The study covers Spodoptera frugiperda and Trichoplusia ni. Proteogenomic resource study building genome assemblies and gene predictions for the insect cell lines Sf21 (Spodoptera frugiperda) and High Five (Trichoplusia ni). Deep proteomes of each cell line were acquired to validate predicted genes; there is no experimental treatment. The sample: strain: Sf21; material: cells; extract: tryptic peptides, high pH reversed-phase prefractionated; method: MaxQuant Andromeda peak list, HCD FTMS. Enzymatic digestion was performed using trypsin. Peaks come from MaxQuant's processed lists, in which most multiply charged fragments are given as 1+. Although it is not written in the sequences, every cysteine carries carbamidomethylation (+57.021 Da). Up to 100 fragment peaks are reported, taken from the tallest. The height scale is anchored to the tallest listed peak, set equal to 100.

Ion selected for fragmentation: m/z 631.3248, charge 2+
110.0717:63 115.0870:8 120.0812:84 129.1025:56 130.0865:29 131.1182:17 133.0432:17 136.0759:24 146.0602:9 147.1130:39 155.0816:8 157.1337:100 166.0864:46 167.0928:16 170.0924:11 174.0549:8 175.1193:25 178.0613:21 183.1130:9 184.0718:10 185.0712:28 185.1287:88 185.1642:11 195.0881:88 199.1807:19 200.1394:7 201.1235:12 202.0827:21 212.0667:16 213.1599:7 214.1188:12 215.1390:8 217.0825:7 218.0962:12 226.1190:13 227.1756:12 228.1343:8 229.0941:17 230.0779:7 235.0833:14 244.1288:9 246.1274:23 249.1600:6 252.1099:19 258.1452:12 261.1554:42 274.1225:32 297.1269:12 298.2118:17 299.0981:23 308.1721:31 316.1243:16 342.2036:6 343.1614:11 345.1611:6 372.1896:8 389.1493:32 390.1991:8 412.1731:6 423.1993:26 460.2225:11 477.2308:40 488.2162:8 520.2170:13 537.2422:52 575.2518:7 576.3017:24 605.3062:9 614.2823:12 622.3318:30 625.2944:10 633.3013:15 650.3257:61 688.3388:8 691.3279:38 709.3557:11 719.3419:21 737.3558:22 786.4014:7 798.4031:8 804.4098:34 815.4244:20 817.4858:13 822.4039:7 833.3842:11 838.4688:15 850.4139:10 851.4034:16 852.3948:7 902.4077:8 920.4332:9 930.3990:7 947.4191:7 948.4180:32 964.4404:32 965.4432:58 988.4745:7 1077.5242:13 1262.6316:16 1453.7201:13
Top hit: ALICLDVSENK, very high, 99%
Mods: only the fixed ones
Chemical formula: C53H92N14O19S
Monoisotopic mass: 1260.6384 Da
Explained intensity: 31%
Cleavages seen: 9 of 10
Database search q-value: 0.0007
Precursor neutral mass: 1260.635 Da
Residues the ladder does not order: A1-L2
Identified fragments: y1 (147.1130), y2 (261.1554), y3 (390.1991), y4 (477.2308), y5 (576.3017), y6 (691.3279), y7 (804.4098), y8 (964.4404), y9 (1077.5242), b2 (185.1287), b3 (298.2118), y1-H2O (129.1025), y1-NH3 (130.0865), y2-NH3 (244.1288), y3-H2O (372.1896), y7-H2O (786.4014), y8-NH3 (947.4191), a2 (157.1337), internal CLD (389.1493), internal CLDV (488.2162), immonium C(cam) (133.0432)